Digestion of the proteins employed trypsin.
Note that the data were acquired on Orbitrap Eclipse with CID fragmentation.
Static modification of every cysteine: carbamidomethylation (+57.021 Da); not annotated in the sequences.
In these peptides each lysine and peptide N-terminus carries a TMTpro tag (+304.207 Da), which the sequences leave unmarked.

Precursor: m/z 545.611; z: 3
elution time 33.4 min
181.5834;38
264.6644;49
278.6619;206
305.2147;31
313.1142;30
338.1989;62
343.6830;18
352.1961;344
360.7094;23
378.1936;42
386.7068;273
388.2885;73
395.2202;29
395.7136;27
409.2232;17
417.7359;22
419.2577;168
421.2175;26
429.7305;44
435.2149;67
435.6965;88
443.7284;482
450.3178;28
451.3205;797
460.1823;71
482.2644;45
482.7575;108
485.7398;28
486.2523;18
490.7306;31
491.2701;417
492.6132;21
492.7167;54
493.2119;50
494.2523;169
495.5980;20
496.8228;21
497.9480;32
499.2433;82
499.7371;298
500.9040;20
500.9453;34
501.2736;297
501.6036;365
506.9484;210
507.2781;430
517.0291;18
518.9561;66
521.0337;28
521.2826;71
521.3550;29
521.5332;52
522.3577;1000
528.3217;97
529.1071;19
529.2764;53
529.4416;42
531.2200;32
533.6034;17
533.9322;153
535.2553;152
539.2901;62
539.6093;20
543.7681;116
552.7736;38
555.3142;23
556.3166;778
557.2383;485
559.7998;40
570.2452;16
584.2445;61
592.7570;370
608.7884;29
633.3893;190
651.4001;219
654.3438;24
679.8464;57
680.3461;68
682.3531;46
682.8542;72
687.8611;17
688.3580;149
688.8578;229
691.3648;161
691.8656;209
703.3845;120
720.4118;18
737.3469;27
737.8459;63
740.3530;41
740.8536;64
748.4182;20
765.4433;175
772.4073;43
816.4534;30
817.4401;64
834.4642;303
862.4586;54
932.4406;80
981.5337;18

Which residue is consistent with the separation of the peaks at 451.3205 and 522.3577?
They sit 71.0372 apart, and that matches alanine (A) (residue mass 71.0371).

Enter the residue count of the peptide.
8 residues long.

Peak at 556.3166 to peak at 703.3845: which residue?
A difference of 147.0679 is observed; it matches phenylalanine (F), residue mass 147.0684.

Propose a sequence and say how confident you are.
NHFS(ph)NEAK
Match confidence: 99%

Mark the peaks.
278.6619 [b2++], 305.2147 [tag ion], 343.6830 [b3-NH3++], 352.1961 [b3++], 386.7068 [b4-H3PO4++], 417.7359 [y5-H3PO4++], 419.2577 [b1+], 435.6965 [b4++], 443.7284 [b5-H3PO4++], 451.3205 [y1+], 491.2701 [y6-H3PO4++], 492.7167 [b5++], 522.3577 [y2+], 528.3217 [a2+], 539.2901 [b2-NH3+], 539.6093 [precursor-H2O+++], 543.7681 [b7-H3PO4++], 556.3166 [b2+], 557.2383 [b6++], 559.7998 [y7-H3PO4++], 584.2445 [b7-NH3++], 592.7570 [b7++], 608.7884 [y7++], 633.3893 [y3-H2O+], 651.4001 [y3+], 703.3845 [b3+], 748.4182 [y4-NH3+], 765.4433 [y4+], 772.4073 [b4-H3PO4+], 834.4642 [y5-H3PO4+], 932.4406 [y5+], 981.5337 [y6-H3PO4+]

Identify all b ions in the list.
b1, b2, b3, b4, b5, b6 and b7.